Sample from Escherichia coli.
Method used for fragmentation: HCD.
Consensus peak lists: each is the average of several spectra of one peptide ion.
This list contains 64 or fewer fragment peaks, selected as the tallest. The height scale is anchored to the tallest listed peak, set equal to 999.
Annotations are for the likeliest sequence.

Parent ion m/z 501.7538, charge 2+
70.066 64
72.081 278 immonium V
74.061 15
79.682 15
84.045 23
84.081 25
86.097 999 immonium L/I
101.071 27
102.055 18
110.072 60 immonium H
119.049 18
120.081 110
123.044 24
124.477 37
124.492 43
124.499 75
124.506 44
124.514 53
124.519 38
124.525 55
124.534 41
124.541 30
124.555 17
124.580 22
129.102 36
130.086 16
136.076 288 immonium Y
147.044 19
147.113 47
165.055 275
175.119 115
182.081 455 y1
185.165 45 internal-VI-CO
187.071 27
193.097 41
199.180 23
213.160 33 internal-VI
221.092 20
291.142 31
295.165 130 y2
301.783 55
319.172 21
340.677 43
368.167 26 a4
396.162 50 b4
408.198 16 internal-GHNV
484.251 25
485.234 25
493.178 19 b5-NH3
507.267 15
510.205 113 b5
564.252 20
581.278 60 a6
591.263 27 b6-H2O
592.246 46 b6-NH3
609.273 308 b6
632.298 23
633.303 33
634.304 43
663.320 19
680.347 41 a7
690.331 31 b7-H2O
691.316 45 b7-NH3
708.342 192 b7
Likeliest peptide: SNGHNVVIY (99%)
PTMs: none
Molecular formula: C44H67N13O14
Backbone bonds with an ion: 5 of 8
Species: Escherichia coli
Stretches of unproven order: S1-H4